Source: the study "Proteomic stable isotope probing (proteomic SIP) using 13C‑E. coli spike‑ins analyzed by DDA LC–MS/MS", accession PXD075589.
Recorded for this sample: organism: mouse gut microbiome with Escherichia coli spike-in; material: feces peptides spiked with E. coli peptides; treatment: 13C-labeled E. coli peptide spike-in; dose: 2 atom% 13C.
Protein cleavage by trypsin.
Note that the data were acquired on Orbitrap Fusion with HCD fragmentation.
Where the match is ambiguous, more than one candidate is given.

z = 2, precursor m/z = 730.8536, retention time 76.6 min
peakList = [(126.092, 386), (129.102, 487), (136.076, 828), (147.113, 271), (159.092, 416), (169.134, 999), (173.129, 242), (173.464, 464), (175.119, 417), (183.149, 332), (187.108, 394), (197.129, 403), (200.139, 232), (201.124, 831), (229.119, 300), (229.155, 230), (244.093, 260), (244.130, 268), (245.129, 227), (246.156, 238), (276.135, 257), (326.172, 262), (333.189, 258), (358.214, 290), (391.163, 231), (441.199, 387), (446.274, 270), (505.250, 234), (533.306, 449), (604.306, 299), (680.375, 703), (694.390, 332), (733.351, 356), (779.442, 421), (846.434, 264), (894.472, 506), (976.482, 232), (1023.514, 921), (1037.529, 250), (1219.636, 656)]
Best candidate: FQDLAWYWFGK (high)
Monoisotopic mass: 1459.6925 Da
Mass error: +0.1 ppm
Fragment annotation: y1-H2O (129.102); Imm-Y (136.076); y1 (147.113); Imm-W (159.092); y2-NH3 (187.108); b2 (276.135); y3-H2O (333.189); b3 (391.163)